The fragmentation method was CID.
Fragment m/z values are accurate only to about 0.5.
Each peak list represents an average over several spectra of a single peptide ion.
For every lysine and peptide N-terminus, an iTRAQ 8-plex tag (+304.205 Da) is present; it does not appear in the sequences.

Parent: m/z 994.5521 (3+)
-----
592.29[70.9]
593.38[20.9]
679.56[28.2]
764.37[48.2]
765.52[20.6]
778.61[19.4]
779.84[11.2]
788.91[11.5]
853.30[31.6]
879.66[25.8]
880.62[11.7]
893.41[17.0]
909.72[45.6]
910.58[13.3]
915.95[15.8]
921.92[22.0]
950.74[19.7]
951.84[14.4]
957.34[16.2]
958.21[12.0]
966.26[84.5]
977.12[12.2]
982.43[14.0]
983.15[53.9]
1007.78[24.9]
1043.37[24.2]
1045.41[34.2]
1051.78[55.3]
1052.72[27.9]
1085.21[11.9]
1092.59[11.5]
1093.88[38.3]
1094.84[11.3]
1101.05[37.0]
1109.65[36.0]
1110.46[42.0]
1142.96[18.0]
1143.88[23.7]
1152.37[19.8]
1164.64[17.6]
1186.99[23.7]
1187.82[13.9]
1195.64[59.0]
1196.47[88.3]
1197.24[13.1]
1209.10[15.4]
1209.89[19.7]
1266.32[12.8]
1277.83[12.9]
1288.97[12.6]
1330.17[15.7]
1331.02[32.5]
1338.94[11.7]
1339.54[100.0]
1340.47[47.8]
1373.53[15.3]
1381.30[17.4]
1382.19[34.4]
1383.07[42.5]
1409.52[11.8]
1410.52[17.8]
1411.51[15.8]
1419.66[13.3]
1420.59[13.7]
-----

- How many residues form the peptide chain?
  21 residues.

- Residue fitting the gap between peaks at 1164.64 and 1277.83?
  Gap of 113.19 observed, consistent with residue mass 113.08 for leucine or isoleucine (L/I).

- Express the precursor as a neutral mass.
  2980.634 Da = 3 × (m/z − 1.00728).

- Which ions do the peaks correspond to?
  679.56 (y4); 778.61 (y5 +V); 879.66 (y6 +T); 950.74 (y7 +A); 1051.78 (y8 +T); 1164.64 (y9 +I); 1277.83 (y10 +L); 1045.41 (y15(2+)); 1109.65 (y16(2+) +E); 1195.64 (y18(2+) +GD); 1288.97 (y20(2+) +AD); 592.29 (b3 +TAD); 764.37 (b5 +GD); 893.41 (b6 +E); 788.91 (b10(2+)); 853.30 (b11(2+) +Q); 909.72 (b12(2+) +L); 966.26 (b13(2+) +I); 1152.37 (b17(2+)); 1266.32 (b20(2+) +NGG); 957.34 (b13-18(2+)); 1043.37 (b15-18(2+)); 1093.88 (b16-18(2+)); 593.38 (b3 iso1); 765.52 (b5 iso1); 880.62 (y6 iso1); 951.84 (y7 iso1); 1052.72 (y8 iso1)

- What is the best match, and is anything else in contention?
  TADGDEGGKHQLITATVNGGK
Reliability: secure, 99%

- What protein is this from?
  Oxygen-evolving enhancer protein 2-1, chloroplastic (PSBP1, Q42029), residues 212 to 232; the same sequence is also encoded elsewhere (other genes: 1).

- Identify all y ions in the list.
  y4, y5, y6, y7, y8, y9, y10, y15, y16, y18 and y20.

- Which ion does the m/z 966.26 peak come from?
  mz=966.26; ion=b13(2+); description=the first 13 residues (TADGDEGGKHQLI), charge 2+

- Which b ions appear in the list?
  b3, b5, b6, b10, b11, b12, b13, b17 and b20.